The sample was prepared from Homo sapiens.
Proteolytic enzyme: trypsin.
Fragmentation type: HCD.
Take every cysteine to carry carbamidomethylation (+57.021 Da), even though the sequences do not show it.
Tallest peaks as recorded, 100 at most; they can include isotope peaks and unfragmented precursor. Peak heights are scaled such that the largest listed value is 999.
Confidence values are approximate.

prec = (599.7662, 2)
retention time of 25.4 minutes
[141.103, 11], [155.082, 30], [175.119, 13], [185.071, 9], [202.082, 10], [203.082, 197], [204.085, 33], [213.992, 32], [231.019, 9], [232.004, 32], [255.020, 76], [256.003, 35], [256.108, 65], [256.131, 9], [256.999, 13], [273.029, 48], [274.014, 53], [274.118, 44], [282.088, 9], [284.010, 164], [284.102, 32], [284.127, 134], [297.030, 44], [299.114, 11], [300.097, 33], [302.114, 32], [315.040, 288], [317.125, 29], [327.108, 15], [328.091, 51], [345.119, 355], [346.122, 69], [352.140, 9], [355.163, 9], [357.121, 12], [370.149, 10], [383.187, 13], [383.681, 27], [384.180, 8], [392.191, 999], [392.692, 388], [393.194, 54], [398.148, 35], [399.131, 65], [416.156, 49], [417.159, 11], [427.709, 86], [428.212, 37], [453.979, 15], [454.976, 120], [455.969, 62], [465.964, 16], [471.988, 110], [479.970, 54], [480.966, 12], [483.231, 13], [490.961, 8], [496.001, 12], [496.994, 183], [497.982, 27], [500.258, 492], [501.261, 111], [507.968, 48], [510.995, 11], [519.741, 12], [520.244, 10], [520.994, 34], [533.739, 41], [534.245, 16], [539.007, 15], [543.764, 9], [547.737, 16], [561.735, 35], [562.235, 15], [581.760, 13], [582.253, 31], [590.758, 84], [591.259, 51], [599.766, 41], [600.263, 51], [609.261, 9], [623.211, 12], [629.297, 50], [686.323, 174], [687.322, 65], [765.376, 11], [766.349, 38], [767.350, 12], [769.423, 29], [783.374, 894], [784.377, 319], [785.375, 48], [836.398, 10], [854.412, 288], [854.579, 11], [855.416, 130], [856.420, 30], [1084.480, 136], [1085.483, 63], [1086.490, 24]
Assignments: y1 = 175.119; y4 = 500.258; y5 = 629.297; y6 = 686.323; y7 = 783.374; y7^2 = 392.191; y8 = 854.412; y8^2 = 427.709; b2 = 345.119; b3 = 416.156; y4-17 = 483.231; y7-17 = 766.349; y7-18^2 = 383.187; y7-17^2 = 383.681; y8-18 = 836.398; b2-18 = 327.108; b2-17 = 328.091; b3-18 = 398.148; b3-17 = 399.131; a2 = 317.125; p-18^2 = 590.758; p^2 = 599.766; int(PG) = 155.082; int(APGE) = 355.163; int(PGEPNN) = 609.261; b2 iso1 = 346.122; y7-17^2 iso1 = 384.180; y7^2 iso1 = 392.692; y7^2 iso2 = 393.194; b3 iso1 = 417.159; y8^2 iso1 = 428.212; y4 iso1 = 501.261; p-18^2 iso1 = 591.259; p^2 iso1 = 600.263; y6 iso1 = 687.322; y7-17 iso1 = 767.350; y7 iso1 = 784.377; y7 iso2 = 785.375; y8 iso1 = 855.416; y8 iso2 = 856.420
Candidate: (carb)-N(deam)WAPGEPNNR
Chance of being right: 0.99
Chemical formula: C50H71N17O18
Calculated monoisotopic mass: 1197.5163 Da
Precursor mass error: +1.3 ppm
Explained intensity: 66%
Bonds covered: 6 of 9
Species: Homo sapiens
Measured neutral mass: 1197.518 Da
Residues the ladder does not order: N1-W2, P7-N9